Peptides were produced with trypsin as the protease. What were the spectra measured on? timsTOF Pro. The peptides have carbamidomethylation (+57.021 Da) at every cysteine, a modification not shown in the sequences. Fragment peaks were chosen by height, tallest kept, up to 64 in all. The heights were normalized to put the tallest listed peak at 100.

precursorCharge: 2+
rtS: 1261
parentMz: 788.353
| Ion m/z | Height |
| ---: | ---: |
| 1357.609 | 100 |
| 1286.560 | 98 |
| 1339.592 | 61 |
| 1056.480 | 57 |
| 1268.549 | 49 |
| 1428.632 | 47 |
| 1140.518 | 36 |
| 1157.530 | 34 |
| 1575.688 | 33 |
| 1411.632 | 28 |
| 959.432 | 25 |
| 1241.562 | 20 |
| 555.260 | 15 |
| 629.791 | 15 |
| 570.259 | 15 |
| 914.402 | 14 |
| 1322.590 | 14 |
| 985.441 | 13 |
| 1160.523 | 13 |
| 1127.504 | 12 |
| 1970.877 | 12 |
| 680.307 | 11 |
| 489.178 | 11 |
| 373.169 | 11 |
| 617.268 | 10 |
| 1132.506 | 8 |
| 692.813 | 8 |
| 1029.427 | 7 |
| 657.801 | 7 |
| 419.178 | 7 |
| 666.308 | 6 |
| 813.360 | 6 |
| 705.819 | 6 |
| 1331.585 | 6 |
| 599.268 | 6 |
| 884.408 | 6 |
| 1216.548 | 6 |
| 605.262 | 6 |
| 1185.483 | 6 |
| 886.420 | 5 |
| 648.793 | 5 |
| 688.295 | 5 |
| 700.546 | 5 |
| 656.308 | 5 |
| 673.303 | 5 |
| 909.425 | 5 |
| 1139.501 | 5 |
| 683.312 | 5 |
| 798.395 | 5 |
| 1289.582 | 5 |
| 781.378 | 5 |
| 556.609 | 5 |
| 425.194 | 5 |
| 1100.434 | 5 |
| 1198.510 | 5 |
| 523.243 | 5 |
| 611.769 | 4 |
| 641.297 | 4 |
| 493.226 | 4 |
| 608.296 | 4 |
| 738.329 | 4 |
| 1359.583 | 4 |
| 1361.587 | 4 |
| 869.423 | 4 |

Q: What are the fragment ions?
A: 419.178 -> y4, 959.432 -> y10, 1216.548 -> y12 +EK, 673.303 -> y13++ +E, 489.178 -> b4, 617.268 -> b5 +K, 914.402 -> b8 +PEA, 985.441 -> b9 +A, 493.226 -> b9++, 1056.480 -> b10 +A, 1157.530 -> b11 +T, 1286.560 -> b12 +E, 1357.609 -> b13 +A, 1428.632 -> b14 +A, 599.268 -> b5-H2O, 1139.501 -> b11-H2O, 1140.518 -> b11-NH3, 570.259 -> b11-H2O++, 1268.549 -> b12-H2O, 1339.592 -> b13-H2O, 1411.632 -> b14-NH3, 705.819 -> b14-H2O++, 1575.688 -> prec, 373.169 -> internal-AATE

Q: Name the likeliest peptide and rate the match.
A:
  TEEEKPEAAATEAAE (99%)